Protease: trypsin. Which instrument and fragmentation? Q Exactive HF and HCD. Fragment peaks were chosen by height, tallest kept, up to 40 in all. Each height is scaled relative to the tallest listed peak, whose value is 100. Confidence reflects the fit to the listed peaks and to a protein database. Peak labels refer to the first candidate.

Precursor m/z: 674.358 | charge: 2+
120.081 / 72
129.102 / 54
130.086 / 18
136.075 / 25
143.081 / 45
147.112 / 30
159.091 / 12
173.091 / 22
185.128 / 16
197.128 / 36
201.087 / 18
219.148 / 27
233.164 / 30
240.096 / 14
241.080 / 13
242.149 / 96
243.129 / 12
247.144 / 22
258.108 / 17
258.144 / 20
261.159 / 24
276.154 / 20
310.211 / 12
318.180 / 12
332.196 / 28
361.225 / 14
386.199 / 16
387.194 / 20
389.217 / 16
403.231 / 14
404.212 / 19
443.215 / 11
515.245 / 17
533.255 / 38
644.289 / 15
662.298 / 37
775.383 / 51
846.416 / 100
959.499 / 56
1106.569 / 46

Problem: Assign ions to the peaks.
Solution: 147.112 is y1, 276.154 is y2, 404.212 is y3, 533.255 is y4, 662.298 is y5, 775.383 is y6, 846.416 is y7, 959.499 is y8, 1106.569 is y9, 143.081 is b2, 242.149 is b3, 389.217 is b4, 129.102 is y1-18, 130.086 is y1-17, 258.144 is y2-18, 386.199 is y3-18, 515.245 is y4-18, 644.289 is y5-18, 361.225 is a4, 185.128 is internal LA, 219.148 is internal VF-28, 233.164 is internal FL-28, 240.096 is internal EQ-18, 247.144 is internal VF, 258.108 is internal EQ, 261.159 is internal FL, 318.180 is internal AVF, 332.196 is internal FLA, 443.215 is internal ALEE, 120.081 is F immonium

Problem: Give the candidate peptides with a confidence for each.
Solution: AAVFLALEEQEK
Reliability: almost certain

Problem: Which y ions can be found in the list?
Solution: y1, y2, y3, y4, y5, y6, y7, y8 and y9.